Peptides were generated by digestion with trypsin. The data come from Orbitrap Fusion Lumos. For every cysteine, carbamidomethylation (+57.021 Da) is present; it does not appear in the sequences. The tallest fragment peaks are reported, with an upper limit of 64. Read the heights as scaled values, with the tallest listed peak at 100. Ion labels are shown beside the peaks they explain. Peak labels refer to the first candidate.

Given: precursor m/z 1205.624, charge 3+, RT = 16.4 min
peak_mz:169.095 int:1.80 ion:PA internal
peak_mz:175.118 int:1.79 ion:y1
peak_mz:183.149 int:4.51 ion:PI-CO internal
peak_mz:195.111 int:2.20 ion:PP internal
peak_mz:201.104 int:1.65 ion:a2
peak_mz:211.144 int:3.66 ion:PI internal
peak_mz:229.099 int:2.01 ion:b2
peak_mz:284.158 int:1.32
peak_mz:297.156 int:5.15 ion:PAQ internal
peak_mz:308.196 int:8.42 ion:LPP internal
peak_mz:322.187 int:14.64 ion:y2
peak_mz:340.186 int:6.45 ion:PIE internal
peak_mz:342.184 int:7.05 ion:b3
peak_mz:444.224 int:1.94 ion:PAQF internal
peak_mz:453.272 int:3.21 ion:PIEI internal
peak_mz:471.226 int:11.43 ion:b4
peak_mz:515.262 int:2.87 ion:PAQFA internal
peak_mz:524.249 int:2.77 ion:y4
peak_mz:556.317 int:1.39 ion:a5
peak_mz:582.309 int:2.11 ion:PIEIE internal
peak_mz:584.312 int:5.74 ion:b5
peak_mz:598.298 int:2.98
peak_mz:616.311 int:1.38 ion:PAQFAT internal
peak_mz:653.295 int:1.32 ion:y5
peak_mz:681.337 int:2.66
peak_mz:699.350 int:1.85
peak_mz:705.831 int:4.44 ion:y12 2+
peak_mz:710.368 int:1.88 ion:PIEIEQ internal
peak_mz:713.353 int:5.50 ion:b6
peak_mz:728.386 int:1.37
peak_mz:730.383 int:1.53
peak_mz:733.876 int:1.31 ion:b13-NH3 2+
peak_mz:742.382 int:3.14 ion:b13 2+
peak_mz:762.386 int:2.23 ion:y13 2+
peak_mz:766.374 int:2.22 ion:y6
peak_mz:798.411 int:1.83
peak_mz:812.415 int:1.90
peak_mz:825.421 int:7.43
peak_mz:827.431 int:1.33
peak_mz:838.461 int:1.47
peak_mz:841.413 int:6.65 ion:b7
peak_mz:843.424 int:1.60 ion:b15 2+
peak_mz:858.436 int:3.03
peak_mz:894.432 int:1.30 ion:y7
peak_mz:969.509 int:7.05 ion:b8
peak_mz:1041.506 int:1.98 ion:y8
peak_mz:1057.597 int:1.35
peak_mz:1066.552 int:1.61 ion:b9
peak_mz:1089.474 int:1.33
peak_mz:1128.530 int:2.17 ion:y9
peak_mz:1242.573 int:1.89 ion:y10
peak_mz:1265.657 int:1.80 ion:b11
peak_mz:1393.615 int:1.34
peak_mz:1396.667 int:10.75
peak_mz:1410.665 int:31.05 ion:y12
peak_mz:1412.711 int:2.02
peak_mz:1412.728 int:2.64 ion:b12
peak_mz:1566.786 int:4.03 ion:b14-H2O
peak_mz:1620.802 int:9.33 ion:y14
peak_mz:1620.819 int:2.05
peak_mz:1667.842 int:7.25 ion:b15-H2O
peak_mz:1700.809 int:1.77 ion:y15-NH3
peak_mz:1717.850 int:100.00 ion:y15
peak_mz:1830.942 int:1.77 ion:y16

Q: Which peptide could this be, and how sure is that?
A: MPIEIEQKPAQFATTVLPPIPANSFQLESDFR
ID confidence: 99%

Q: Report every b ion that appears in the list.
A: b2, b3, b4, b5, b6, b7, b8, b9, b11, b12, b13 and b15.